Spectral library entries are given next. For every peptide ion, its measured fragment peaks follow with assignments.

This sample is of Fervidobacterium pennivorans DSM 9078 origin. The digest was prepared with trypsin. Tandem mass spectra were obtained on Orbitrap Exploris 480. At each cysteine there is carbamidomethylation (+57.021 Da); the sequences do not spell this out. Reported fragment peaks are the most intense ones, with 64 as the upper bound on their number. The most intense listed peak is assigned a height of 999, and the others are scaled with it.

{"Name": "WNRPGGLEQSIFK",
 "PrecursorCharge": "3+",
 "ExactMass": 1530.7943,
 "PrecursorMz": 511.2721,
 "moz": [120.081,129.066,129.102,130.065,130.086,132.081,133.061,136.076,143.118,147.113,159.092,170.060,173.129,175.119,187.087,187.144,206.081,215.139,217.134,226.559,244.093,255.145,271.151,272.172,276.171,294.181,368.698,385.255,450.269,477.159,494.303,505.596,545.285,545.757,546.281,565.296,605.329,616.344,622.357,651.302,664.852,668.323,673.363,676.331,694.343,715.362,724.376,751.400,753.413,764.376,779.356,781.412,807.424,862.425,893.430,910.442,921.467,926.442,939.461,940.478,1024.549,1052.546,1075.581,1108.521],
 "intensity": [498,56,430,160,226,330,77,165,75,379,634,999,53,111,51,857,104,245,95,234,78,56,73,248,70,514,57,64,83,52,90,152,255,59,73,169,81,70,84,74,77,89,502,66,142,70,75,115,60,54,90,50,386,74,76,66,57,95,138,61,109,110,63,67],
 "annotation": ["F immonium","","y1-H2O","","y1-NH3","","","","","y1","W immonium","","","","","","","","","","","","","","y2-H2O","y2","","","","","y4","parent-NH3^3+","","","","","y5-NH3","y11^2+","y5","b6-NH3","y12-NH3^2+","b6","y12^2+","","","","","y6","a7","b7-NH3","","b7","","","b8-NH3","b8","","","","","","","y10","b10-NH3"]}
Match confidence: confident

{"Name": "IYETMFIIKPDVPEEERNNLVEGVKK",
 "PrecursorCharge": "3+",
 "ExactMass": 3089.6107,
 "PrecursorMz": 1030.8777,
 "moz": [129.102,136.076,147.113,213.087,226.561,242.186,249.160,261.159,275.208,277.155,279.117,293.112,376.150,380.163,392.200,394.160,406.197,431.297,489.235,493.248,507.253,508.249,560.339,562.284,620.274,622.290,638.288,672.268,757.354,767.344,785.353,820.934,862.462,870.468,880.434,896.147,898.437,903.459,912.454,938.827,967.506,976.506,993.515,994.501,1011.522,1040.559,1097.104,1153.642,1227.174,1292.763,1293.198,1293.674,1343.219,1351.695,1359.678,1407.740,1408.239,1521.735,1640.865,1677.816,1739.934,1805.904,1806.881,1952.004],
 "intensity": [999,209,168,89,159,116,408,105,273,306,68,73,62,119,97,114,144,169,114,109,136,61,79,86,81,88,141,81,61,129,261,104,79,409,81,124,168,77,63,71,115,932,121,60,69,533,526,318,330,79,181,111,97,68,97,71,152,63,144,85,65,92,90,162],
 "annotation": ["y1-H2O","Y immonium","y1","internal PD","","internal IK","a2","internal FI","y2","b2","internal MF","internal YE","internal YET-H2O","internal TMF","internal MFI","internal YET","b3","y4","b4-H2O","internal TMFI","","","y5","","b5-H2O","","b5","","a6","b6-H2O","b6","y14^2+","","y15^2+","b7-H2O","","b7","b15^2+","","y24^3+","y17-H2O^2+","y17^2+","b8-H2O","","b8","y18^2+","y19^2+","y20^2+","y21^2+","","","","y23^2+","b11","","y24^2+","y24^2+ isotope","","y14","","y15","b15","","y17"]}
Match confidence: confident

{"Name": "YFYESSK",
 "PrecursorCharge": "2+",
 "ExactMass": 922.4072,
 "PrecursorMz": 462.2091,
 "moz": [120.080,124.039,129.066,129.102,130.086,136.075,141.065,147.044,147.112,155.080,157.096,157.132,159.076,173.091,173.128,175.118,183.112,185.128,186.122,187.071,197.128,201.088,201.123,215.138,216.134,217.081,217.116,218.149,226.154,226.543,228.134,229.112,233.149,234.145,244.095,244.129,244.165,262.139,265.118,283.143,293.112,301.186,303.166,311.137,321.176,365.218,380.145,432.209,450.218,464.248,472.292,494.258,571.361,595.269,603.342,611.317,613.280,623.301,662.323,679.354,682.356,694.336,739.374,760.349],
 "intensity": [334,28,17,280,78,999,126,17,175,14,21,19,152,22,33,38,70,17,32,83,24,22,90,31,28,26,18,16,22,29,40,42,25,90,26,16,67,91,29,309,51,89,21,57,174,16,16,41,79,57,20,17,14,18,24,71,261,17,20,15,27,30,225,148],
 "annotation": ["F immonium","","","y1-H2O","y1-NH3","Y immonium","","","y1","","","","","","","","","","","","","","","","y2-H2O","internal ES","y2-NH3","","","","","","","y2","","","","","internal YE-CO","a2","internal YE","","y3-H2O","b2","y3","","internal YES","y4-H2O","y4","","","","","y5-H2O","","","y5","","","","","","","y6"]}
Match confidence: confident

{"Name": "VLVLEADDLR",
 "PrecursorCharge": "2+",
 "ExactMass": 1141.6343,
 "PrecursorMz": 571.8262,
 "moz": [120.081,127.087,129.102,130.066,130.087,136.076,141.103,143.118,145.098,147.113,155.118,159.092,169.098,169.134,171.114,173.092,175.120,183.113,185.165,200.140,213.160,219.081,226.543,226.575,228.135,247.076,260.197,282.182,284.125,288.204,304.097,312.229,328.189,341.219,389.240,413.168,433.231,433.732,498.258,504.267,526.253,544.210,589.299,626.319,626.823,654.345,672.357,687.366,691.845,692.343,718.338,722.886,741.349,749.355,749.857,772.420,785.387,803.397,806.404,831.419,916.482,930.491,1039.547,1065.493],
 "intensity": [198,73,332,63,74,186,69,133,135,111,110,79,58,64,68,138,293,147,927,999,564,79,378,94,470,56,59,62,114,197,129,83,65,415,63,232,208,296,82,88,116,76,88,104,157,60,884,87,90,380,177,158,63,102,485,85,73,470,148,293,382,302,84,99],
 "annotation": ["","","","","","","","","","","","","","","","","y1","","a2","","b2","","","","","","","","","y2","","b3","","","","","","","","","","","y5","","","","","","","","y6","","","","","","","","","y7","","y8","",""]}
Match confidence: confident